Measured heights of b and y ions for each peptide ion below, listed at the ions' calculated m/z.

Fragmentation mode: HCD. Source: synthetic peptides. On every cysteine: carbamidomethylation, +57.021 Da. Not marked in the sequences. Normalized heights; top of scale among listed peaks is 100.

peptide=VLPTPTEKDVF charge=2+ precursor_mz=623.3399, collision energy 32
166.086 25 y1
213.160 20 b2
265.155 4 y2
310.213 1 b3
411.260 1 b4
418.213 70 y7++
468.737 10 y8++
491.266 1 b9++
508.277 15 y4
517.264 25 y9++
573.806 3 y10++
637.319 9 y5
738.367 9 y6
835.420 100 y7
936.467 10 y8
981.525 4 b9
1033.520 20 y9
1080.594 2 b10

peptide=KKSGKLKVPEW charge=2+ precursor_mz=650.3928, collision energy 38
205.097 21 y1
257.197 24 b2
334.140 14 y2
344.229 5 b3
385.766 3 b7++
401.251 15 b4
431.193 100 y3
435.300 5 b8++
483.827 3 b9++
529.346 18 b5
530.261 9 y4
548.348 10 b10++
586.345 6 y10++
642.430 21 b6
658.356 5 y5
770.525 18 b7
869.593 51 b8
1043.588 8 y9
1095.688 3 b10
1171.683 4 y10

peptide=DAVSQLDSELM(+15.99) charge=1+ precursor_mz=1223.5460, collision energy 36
166.053 52 y1
187.071 47 b2
279.137 87 y2
286.140 100 b3
373.172 29 b4
408.180 6 y3
495.212 13 y4
501.230 31 b5
610.239 5 y5
614.314 41 b6
723.323 13 y6
729.341 7 b7
816.373 7 b8
945.416 6 b9

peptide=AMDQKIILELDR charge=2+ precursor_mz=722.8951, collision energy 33
175.119 38 y1
203.085 30 b2
290.146 6 y2
318.112 20 b3
403.230 20 y3
446.170 16 b4
500.314 8 y8++
532.273 24 y4
564.343 6 y9++
574.265 9 b5
621.856 13 y10++
645.357 50 y5
687.349 29 b6
758.441 100 y6
800.433 8 b7
871.525 100 y7
913.518 2 b8
999.620 35 y8
1042.560 1 b9
1127.678 6 y9
1242.705 14 y10
1270.671 1 b11

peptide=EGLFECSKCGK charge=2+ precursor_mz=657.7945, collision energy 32
147.113 10 y1
187.071 63 b2
204.134 25 y2
300.155 49 b3
364.165 56 y3
370.165 8 y6++
434.686 11 y7++
447.224 6 b4
492.260 18 y4
508.220 75 y8++
556.231 2 b9++
564.762 26 y9++
576.266 3 b5
579.292 43 y5
593.273 29 y10++
736.297 1 b6
739.323 100 y6
823.329 1 b7
868.365 98 y7
951.424 2 b8
1015.434 85 y8
1111.455 2 b9
1128.518 5 y9
1168.476 5 b10
1185.539 2 y10

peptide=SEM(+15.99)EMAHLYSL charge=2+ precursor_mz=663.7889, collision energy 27
110.071 8 H immonium
132.102 49 y1
217.082 37 b2
219.134 100 y2
364.117 12 b3
473.194 17 b8++
493.160 14 b4
555.752 21 y9++
620.273 14 y10++
632.340 13 y5
703.377 17 y6
832.296 16 b7
834.418 26 y7
945.380 36 b8
963.460 24 y8
1108.444 72 b9
1110.496 36 y9

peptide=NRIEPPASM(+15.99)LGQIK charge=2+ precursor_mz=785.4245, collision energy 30
147.113 23 y1
260.197 27 y2
271.151 9 b2
388.255 5 y3
445.277 14 y4
506.748 9 b9++
513.278 100 b4
558.361 9 y5
563.290 9 b10++
591.800 9 b11++
610.331 9 b5
655.830 18 b12++
712.372 9 b13++
728.403 5 y13++
778.421 23 b7
865.453 9 b8
1012.488 14 b9
1057.571 41 y10
1125.572 9 b10
1182.594 14 b11
1186.614 5 y11
1310.652 18 b12
1423.736 9 b13